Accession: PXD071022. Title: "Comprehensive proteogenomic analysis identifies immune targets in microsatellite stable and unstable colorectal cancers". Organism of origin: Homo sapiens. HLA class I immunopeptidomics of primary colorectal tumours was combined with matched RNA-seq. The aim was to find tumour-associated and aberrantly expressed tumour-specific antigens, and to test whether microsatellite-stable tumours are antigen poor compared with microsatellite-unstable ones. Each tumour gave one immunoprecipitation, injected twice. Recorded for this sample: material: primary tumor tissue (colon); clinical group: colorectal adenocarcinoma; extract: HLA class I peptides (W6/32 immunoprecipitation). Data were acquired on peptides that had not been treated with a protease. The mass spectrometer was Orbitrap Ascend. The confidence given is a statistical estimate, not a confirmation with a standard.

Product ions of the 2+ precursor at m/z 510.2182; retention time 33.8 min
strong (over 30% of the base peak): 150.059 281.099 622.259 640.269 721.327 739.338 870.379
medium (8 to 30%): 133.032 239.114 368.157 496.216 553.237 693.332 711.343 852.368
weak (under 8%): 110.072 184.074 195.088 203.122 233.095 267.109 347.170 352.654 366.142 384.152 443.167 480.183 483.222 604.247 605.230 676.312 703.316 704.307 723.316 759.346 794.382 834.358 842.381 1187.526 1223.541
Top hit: THEQGSVMM
Reliability: high
PTMs: none | Elemental formula: C40H66N12O15S2 | Monoisotopic mass: 1018.4212 Da | Matched intensity: 84% | Protein's organism: Homo sapiens | Observed mass: 1018.422 Da
Matched peaks:
  110.072 immonium H
  150.059 y1
  239.114 b2
  267.109 HE internal
  281.099 y2
  368.157 b3
  496.216 b4
  553.237 b5
  622.259 b6-H2O
  640.269 b6
  711.343 a7
  721.327 b7-H2O
  739.338 b7
  842.381 a8
  852.368 b8-H2O
  870.379 b8